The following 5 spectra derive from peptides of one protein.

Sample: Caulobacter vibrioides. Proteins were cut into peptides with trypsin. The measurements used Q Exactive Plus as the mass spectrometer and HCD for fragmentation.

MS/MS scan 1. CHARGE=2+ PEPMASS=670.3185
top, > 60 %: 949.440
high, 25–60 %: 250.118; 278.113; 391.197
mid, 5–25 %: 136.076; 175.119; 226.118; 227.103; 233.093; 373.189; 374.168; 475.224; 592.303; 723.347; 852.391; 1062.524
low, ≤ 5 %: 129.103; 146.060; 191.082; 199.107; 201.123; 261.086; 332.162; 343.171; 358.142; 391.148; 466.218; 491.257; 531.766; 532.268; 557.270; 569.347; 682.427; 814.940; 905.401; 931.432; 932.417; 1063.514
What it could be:
1. NYLPEMTTNTR [99%]
Peak assignments:
m/z 175.119: y1
m/z 491.257: y4
m/z 592.303: y5
m/z 723.347: y6
m/z 852.391: y7
m/z 949.440: y8
m/z 475.224: y8++
m/z 1062.524: y9
m/z 531.766: y9++
m/z 278.113: b2
m/z 391.197: b3
m/z 931.432: y8-H2O
m/z 466.218: y8-H2O++
m/z 261.086: b2-NH3
m/z 373.189: b3-H2O
m/z 374.168: b3-NH3
m/z 932.417: b8-H2O
m/z 250.118: a2
m/z 199.107: int(PE-CO)
m/z 227.103: int(PE)
m/z 358.142: int(PEM)
m/z 136.076: imm(Y)
m/z 532.268: y9++ 13C

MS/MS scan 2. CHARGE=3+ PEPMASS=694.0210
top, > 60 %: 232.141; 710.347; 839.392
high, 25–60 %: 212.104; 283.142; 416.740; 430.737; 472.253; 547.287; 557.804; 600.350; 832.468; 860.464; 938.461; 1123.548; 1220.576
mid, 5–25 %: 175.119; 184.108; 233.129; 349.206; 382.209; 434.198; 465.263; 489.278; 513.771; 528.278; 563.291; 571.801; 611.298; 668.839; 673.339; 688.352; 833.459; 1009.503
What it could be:
1. RSVEKPYPNAVEYISDGR [99%]
Peak assignments:
m/z 175.119: y1
m/z 232.141: y2
m/z 434.198: y4
m/z 547.287: y5
m/z 710.347: y6
m/z 839.392: y7
m/z 938.461: y8
m/z 1009.503: y9
m/z 1123.548: y10
m/z 1220.576: y11
m/z 472.253: b4
m/z 600.350: b5
m/z 349.206: b6++
m/z 860.464: b7
m/z 430.737: b7++
m/z 571.801: b10++
m/z 563.291: b10-NH3++
m/z 832.468: a7
m/z 688.352: prec-NH3+++
m/z 184.108: int(PN-CO)
m/z 212.104: int(PN)
m/z 283.142: int(PNA)
m/z 382.209: int(PNAV)

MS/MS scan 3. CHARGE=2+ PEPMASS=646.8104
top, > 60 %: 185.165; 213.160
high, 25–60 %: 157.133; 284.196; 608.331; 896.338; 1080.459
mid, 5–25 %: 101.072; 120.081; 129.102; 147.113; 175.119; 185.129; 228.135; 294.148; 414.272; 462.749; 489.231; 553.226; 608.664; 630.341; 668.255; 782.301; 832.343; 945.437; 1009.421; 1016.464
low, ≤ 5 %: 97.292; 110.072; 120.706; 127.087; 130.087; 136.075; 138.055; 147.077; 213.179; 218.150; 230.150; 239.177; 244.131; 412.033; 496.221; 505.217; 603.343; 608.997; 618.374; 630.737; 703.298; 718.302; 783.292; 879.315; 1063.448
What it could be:
1. VLALNNDGSDM[+15.9949]K [99%]
Peak assignments:
m/z 147.113: y1
m/z 294.148: y2
m/z 553.226: y5
m/z 668.255: y6
m/z 782.301: y7
m/z 896.338: y8
m/z 1009.421: y9
m/z 505.217: y9++
m/z 1080.459: y10
m/z 213.160: b2
m/z 284.196: b3
m/z 129.102: y1-H2O
m/z 130.087: y1-NH3
m/z 230.150: y2-CH4SO
m/z 489.231: y5-CH4SO
m/z 718.302: y7-CH4SO
m/z 832.343: y8-CH4SO
m/z 879.315: y8-NH3
m/z 1016.464: y10-CH4SO
m/z 1063.448: y10-NH3
m/z 608.331: b6-NH3
m/z 185.165: a2
m/z 157.133: int(LA-CO)
m/z 185.129: int(LA)
m/z 228.135: int(LN)

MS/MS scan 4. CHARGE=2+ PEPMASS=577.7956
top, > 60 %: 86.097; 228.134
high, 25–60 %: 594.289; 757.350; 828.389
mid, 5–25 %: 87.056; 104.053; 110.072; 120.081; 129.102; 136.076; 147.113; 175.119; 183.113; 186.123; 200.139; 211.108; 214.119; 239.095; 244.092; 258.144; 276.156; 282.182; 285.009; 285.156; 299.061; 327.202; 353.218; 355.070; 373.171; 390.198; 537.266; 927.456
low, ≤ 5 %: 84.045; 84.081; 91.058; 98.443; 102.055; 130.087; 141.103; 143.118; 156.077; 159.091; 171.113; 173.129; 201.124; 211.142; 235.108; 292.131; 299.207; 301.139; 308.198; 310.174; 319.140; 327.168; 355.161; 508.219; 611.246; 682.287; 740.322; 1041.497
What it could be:
1. LNVAYGFNEK [99%]
Peak assignments:
m/z 147.113: y1
m/z 276.156: y2
m/z 390.198: y3
m/z 537.266: y4
m/z 594.289: y5
m/z 757.350: y6
m/z 828.389: y7
m/z 927.456: y8
m/z 1041.497: y9
m/z 228.134: b2
m/z 327.202: b3
m/z 129.102: y1-H2O
m/z 130.087: y1-NH3
m/z 258.144: y2-H2O
m/z 373.171: y3-NH3
m/z 740.322: y6-NH3
m/z 211.108: b2-NH3
m/z 310.174: b3-NH3
m/z 200.139: a2
m/z 299.207: a3
m/z 143.118: int(VA-CO)
m/z 171.113: int(VA)
m/z 186.123: int(NV-CO)
m/z 214.119: int(NV)
m/z 235.108: int(AY)
m/z 244.092: int(NE)
m/z 285.156: int(NVA)
m/z 292.131: int(AYG)
m/z 319.140: int(GFN)
m/z 84.045: imm(E-H2O)
m/z 84.081: imm(K-NH3)
m/z 86.097: imm(L/I)
m/z 87.056: imm(N)
m/z 102.055: imm(E)
m/z 120.081: imm(F)
m/z 136.076: imm(Y)

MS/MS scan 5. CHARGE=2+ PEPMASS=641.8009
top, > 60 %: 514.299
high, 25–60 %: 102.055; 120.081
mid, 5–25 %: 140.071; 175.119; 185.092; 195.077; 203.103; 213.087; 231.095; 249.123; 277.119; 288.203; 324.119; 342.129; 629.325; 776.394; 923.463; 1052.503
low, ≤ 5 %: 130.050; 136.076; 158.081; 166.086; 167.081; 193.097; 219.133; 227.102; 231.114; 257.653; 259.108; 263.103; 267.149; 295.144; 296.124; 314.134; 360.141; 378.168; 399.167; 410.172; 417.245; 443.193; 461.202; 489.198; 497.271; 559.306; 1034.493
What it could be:
1. ETEFFDPELR [99%]
Peak assignments:
m/z 175.119: y1
m/z 288.203: y2
m/z 417.245: y3
m/z 514.299: y4
m/z 629.325: y5
m/z 776.394: y6
m/z 923.463: y7
m/z 1052.503: y8
m/z 231.095: b2
m/z 360.141: b3
m/z 497.271: y4-NH3
m/z 1034.493: y8-H2O
m/z 213.087: b2-H2O
m/z 342.129: b3-H2O
m/z 489.198: b4-H2O
m/z 102.055: a1
m/z 203.103: a2
m/z 227.102: int(PE)
m/z 249.123: int(EF-CO)
m/z 259.108: int(EF-H2O)
m/z 263.103: int(FD)
m/z 267.149: int(FF-CO)
m/z 277.119: int(EF)
m/z 295.144: int(FF)
m/z 378.168: int(TEF)
m/z 410.172: int(FFD)
m/z 120.081: imm(F)

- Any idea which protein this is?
  Acylamino-acid-releasing enzyme (CCNA_03355, A0A0H3CC42).

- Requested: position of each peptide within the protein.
  VLALNNDGSDMK (118-129), NYLPEMTTNTR (166-176), RSVEKPYPNAVEYISDGR (197-214), LNVAYGFNEK (273-282), ETEFFDPELR (333-342).

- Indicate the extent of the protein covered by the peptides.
  covered=61; length=661 residues; coverage=9%